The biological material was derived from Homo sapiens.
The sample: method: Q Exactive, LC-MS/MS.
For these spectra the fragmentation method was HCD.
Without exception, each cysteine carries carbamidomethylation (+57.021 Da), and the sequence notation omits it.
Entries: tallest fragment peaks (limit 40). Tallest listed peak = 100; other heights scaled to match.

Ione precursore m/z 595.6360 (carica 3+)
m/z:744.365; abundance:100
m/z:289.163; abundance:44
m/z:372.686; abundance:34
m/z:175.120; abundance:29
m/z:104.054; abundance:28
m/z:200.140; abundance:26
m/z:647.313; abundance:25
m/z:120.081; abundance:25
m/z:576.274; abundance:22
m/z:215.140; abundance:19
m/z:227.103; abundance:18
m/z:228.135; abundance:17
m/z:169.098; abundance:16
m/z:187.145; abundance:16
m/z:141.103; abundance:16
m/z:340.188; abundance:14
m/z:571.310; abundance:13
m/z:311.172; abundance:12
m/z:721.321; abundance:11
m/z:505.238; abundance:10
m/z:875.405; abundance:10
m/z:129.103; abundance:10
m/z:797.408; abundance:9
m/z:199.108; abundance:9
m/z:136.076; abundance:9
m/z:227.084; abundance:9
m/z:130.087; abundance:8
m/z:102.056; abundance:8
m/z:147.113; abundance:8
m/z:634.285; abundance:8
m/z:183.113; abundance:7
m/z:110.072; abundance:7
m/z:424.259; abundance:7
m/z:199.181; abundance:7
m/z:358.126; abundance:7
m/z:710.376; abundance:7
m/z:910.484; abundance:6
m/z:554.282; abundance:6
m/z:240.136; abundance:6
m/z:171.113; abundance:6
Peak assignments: 175.120 y1 | 289.163 y2 | 505.238 y4 | 576.274 y5 | 647.313 y6 | 744.365 y7 | 372.686 y7++ | 875.405 y8 | 228.135 b2 | 571.310 b5 | 797.408 b7 | 910.484 b8 | 311.172 b3-H2O | 424.259 b4-H2O | 554.282 b5-NH3 | 200.140 a2 | 141.103 int(PA-CO) | 169.098 int(PA) | 187.145 int(LT-CO) | 199.108 int(EP-CO) | 215.140 int(LT) | 227.103 int(EP) | 240.136 int(PAA) | 340.188 int(LEP) | 102.056 immonium E | 104.054 immonium M
What it could be:
1. NLTLEPEIMPAATDNR (high)
PTMs: none
Monoisotopic mass: 1783.8774 Da
Explained intensity: 80%
Protein match: Aminoacylase-1 (ACY1, Q03154)
Measured neutral mass: 1783.886 Da